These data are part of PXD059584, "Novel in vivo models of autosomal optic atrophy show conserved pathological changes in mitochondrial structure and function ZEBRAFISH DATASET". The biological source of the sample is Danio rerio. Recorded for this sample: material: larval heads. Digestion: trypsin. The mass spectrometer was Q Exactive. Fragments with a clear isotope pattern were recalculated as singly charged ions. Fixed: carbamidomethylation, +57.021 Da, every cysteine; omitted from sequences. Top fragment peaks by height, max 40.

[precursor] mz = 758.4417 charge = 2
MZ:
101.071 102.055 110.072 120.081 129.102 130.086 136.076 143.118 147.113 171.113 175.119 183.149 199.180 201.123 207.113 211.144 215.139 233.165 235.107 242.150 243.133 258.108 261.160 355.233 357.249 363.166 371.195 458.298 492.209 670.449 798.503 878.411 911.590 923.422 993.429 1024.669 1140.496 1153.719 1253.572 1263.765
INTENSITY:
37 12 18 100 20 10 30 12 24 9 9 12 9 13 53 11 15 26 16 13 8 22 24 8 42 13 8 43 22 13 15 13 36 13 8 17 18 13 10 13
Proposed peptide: SFQEILQLVTPIK - 99%
Modifications: none
Molecular formula: C71H118N16O20
Theoretical neutral mass: 1514.8708 Da
Mass error: -1.3 ppm
Bonds covered: 9 of 12
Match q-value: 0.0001
Protein's organism: Danio rerio
Explained peaks: 101.071 is Q immonium, 102.055 is E immonium, 120.081 is F immonium, 129.102 is y1-H2O, 130.086 is y1-NH3, 147.113 is y1, 183.149 is internal-PI-CO, 201.123 is internal-VT, 207.113 is a2, 211.144 is internal-PI, 215.139 is internal-EI-CO, 235.107 is b2, 242.150 is internal-LQ, 243.133 is internal-EI, 258.108 is internal-QE, 355.233 is internal-ILQ, 357.249 is y3, 363.166 is b3, 458.298 is y4, 492.209 is b4, 670.449 is y6, 798.503 is y7, 911.590 is y8, 1024.669 is y9, 1153.719 is y10, 1263.765 is y11-H2O